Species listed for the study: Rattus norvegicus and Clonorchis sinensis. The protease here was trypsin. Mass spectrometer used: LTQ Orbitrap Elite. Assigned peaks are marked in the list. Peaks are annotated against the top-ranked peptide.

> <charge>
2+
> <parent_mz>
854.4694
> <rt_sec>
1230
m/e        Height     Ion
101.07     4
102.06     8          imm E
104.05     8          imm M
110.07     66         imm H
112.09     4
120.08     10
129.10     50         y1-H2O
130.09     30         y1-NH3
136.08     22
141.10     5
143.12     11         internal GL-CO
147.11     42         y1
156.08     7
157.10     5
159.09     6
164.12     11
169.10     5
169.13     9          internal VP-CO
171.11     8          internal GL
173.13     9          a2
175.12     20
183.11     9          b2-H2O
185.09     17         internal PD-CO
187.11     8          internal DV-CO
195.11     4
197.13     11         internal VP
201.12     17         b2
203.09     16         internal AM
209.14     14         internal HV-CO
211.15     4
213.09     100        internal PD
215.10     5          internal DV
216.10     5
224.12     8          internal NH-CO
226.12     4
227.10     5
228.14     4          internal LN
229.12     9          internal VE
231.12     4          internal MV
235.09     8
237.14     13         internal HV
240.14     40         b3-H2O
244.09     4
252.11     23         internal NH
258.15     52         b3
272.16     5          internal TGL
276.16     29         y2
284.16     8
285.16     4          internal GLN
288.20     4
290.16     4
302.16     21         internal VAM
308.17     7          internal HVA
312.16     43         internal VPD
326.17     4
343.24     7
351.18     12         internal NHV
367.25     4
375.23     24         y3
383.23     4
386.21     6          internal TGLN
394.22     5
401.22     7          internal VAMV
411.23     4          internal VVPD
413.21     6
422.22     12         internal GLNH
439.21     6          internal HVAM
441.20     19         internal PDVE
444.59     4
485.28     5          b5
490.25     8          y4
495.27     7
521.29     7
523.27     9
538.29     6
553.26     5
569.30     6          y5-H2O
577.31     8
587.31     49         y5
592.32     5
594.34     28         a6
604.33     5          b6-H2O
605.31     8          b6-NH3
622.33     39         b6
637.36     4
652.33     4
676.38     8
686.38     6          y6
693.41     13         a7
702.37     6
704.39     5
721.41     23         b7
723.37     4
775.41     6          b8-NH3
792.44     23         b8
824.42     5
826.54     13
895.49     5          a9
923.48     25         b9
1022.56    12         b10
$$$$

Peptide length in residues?
16 residues long.

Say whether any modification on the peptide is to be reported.
No, nothing to report.

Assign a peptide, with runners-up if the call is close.
VTGLNHVAMVVPDVEK
Est. probability: 0.99

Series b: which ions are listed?
b2, b3, b5, b6, b7, b8, b9 and b10.

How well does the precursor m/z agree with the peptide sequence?
The calculated m/z comes out at 854.4585, for an error of +12.7 ppm.

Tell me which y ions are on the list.
y1, y2, y3, y4, y5 and y6.